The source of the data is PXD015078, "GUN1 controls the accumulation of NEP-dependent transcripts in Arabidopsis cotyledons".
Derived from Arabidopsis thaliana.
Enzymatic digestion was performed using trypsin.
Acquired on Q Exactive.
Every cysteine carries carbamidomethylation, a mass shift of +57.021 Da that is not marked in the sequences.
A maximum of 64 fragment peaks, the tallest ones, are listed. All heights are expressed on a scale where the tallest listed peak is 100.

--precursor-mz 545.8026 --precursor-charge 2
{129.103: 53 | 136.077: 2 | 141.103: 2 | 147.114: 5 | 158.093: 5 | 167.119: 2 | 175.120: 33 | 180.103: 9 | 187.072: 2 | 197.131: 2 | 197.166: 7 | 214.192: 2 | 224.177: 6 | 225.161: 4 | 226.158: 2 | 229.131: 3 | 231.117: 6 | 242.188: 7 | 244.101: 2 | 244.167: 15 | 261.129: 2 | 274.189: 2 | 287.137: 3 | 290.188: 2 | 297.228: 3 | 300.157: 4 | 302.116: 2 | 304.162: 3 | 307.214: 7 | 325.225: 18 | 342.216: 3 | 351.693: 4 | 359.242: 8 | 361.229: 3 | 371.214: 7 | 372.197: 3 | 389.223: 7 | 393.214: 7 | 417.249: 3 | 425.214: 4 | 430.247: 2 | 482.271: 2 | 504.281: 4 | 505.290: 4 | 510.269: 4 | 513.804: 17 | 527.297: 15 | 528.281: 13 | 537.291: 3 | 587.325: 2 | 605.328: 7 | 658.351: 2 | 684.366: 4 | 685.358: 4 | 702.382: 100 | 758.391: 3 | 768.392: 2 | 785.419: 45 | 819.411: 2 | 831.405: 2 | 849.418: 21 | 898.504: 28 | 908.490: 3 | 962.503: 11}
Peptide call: KLM[Oxidation]PTSLER
Estimated confidence: very high, 99%
PTMs: oxidation on M3 | Molecular formula: C46H83N13O15S | Calculated monoisotopic mass: 1089.5852 Da | Intensity explained: 65% | Backbone bonds with an ion: 8 of 8 | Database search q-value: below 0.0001 | Neutral mass: 1089.591 Da | Order taken from the database: none
Assigned peaks:
ion	m/z
y1-NH3+	158.093
y1+	175.120
a2+	214.192
b2-H2O+	224.177
b2-NH3+	225.161
b2+	242.188
internal LM[Oxidation]	261.129
y2-NH3+	287.137
y2+	304.162
b3-CH4SO+	325.225
y6++	351.693
a3+	361.229
b3-H2O+	371.214
b3-NH3+	372.197
b3+	389.223
y7-CH4SO++	393.214
y3+	417.249
y7++	425.214
y4+	504.281
precursor-CH4SO++	513.804
precursor-NH3++	537.291
b5+	587.325
y5+	605.328
y6-H2O+	684.366
y6-NH3+	685.358
y6+	702.382
y7-CH4SO+	785.419
y7-H2O+	831.405
y7+	849.418
y8-CH4SO+	898.504
y8+	962.503